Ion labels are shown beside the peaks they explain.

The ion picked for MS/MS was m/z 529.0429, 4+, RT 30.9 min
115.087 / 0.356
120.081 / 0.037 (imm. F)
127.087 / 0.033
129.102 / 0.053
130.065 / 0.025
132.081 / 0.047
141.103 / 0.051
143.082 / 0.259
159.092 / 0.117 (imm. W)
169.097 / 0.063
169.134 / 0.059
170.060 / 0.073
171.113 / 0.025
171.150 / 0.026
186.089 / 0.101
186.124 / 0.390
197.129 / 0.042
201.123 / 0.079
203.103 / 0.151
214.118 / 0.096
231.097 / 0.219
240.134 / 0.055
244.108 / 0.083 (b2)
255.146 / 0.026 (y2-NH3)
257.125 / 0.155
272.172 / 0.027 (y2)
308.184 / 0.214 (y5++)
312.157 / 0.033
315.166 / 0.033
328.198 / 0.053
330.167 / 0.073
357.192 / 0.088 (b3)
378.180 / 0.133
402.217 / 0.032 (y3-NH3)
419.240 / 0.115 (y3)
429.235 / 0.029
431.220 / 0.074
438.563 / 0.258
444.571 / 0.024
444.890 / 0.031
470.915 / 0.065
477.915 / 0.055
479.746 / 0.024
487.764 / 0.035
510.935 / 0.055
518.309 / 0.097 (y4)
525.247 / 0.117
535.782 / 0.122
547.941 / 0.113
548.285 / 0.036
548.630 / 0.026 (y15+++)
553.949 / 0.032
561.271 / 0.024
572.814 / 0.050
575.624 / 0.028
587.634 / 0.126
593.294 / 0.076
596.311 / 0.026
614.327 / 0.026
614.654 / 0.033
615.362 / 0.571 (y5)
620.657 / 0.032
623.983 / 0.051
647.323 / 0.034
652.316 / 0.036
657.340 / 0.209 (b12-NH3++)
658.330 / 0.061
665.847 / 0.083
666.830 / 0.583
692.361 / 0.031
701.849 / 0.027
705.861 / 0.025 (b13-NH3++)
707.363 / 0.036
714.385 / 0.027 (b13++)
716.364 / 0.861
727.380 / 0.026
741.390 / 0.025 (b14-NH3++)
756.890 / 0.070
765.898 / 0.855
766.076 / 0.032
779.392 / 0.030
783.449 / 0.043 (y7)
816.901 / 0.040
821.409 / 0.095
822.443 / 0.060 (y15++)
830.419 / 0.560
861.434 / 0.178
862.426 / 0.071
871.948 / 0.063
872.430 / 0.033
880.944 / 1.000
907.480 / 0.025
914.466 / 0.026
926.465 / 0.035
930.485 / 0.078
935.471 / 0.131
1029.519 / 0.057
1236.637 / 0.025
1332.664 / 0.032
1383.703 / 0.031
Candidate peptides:
1. WGILPAGHRINDPAPVFPR	99%
Modified residues: none
Monoisotopic mass: 2112.1381 Da
Share of listed intensity explained: 16%
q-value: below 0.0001
Protein: Methionine--tRNA ligase (Amuc_2103, B2UPN4)
Protein's organism: Akkermansia muciniphila
Precursor neutral mass: 2112.142 Da

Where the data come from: The sample is from Akkermansia muciniphila ATCC BAA-835. Recorded for this sample: strain: MucT (ATCC BAA-835); material: cells; medium: basal medium; treatment: vehicle control; time: 12 h. The peptides result from digestion with trypsin. Run on Orbitrap Exploris 480, fragmented with HCD.